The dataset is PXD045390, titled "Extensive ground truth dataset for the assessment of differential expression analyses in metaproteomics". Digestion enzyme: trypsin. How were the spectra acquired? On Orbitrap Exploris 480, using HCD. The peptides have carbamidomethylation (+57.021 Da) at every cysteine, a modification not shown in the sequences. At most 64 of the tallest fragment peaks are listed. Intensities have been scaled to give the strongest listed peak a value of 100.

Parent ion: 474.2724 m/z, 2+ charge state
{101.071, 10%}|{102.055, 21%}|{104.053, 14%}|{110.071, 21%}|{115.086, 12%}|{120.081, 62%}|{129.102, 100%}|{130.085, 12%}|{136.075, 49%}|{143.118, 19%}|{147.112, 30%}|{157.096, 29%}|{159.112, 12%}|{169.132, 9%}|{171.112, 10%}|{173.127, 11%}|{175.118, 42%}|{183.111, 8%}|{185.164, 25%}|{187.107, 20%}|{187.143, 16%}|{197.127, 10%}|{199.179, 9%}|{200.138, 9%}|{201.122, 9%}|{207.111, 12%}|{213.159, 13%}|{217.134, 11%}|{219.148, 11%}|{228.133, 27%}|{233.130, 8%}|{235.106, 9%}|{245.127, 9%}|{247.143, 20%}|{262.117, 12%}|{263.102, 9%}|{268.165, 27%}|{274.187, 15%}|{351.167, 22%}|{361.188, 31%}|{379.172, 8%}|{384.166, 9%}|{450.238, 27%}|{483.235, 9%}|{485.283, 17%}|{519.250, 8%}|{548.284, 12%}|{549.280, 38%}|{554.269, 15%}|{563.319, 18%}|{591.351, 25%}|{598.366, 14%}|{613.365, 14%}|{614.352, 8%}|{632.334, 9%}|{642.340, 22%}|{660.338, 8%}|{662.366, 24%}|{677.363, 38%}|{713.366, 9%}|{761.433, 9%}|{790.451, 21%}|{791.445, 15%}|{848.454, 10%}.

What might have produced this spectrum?
VSVIGIGM(ox)R [95%]

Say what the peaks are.
175.118  y1
379.172  y3
549.280  y5
662.366  y6
761.433  y7
848.454  y8
187.107  b2
485.283  y5-CH4SO
598.366  y6-CH4SO
268.165  b3-H2O
159.112  a2
104.053  imm M
Likely also present: GVLNLVM(ox)GK [z=2] - y1 147.112, b2 157.096, y3 351.167, y4 450.238, y5 563.319, y6 677.363, y7 790.451